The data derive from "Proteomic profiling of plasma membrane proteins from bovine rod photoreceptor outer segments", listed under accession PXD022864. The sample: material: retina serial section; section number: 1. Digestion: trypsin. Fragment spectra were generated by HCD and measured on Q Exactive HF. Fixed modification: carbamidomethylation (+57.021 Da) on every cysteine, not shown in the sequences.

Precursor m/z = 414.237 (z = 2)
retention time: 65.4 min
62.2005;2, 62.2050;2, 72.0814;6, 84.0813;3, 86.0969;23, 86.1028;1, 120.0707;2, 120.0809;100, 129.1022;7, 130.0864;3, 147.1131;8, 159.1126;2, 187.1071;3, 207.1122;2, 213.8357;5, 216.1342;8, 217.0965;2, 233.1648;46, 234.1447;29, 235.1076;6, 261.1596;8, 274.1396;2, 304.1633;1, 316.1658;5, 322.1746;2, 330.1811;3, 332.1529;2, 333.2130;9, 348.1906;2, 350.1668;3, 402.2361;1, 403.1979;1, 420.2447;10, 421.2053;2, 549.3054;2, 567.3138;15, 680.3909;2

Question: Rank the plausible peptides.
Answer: {"FLFSVSK": 0.99}

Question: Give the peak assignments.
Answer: imm. V (72.0814), imm. K-NH3 (84.0813), imm. L/I (86.0969), imm. F (120.0809), y1-H2O (129.1022), y1-NH3 (130.0864), y1 (147.1131), SV-CO internal (159.1126), SV internal (187.1071), FS-CO internal (207.1122), y2-H2O (216.1342), FS-H2O internal (217.0965), a2 (233.1648), y2 (234.1447), FS internal (235.1076), b2 (261.1596), SVS internal (274.1396), LFS-H2O internal (330.1811), y3 (333.2130), LFS internal (348.1906), y4-H2O (402.2361), y4 (420.2447), FSVS internal (421.2053), y5-H2O (549.3054), y5 (567.3138), y6 (680.3909)

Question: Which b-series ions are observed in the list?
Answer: b2.

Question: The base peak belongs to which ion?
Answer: You are looking at imm. F at m/z 120.0809, which corresponds to the immonium ion of phenylalanine.

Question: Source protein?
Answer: Rod cGMP-specific 3',5'-cyclic phosphodiesterase subunit beta (PDE6B, P23439, Bos taurus), residues 543 to 549; it is shared, with other genes numbering 1.

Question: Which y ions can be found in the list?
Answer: y1, y2, y3, y4, y5 and y6.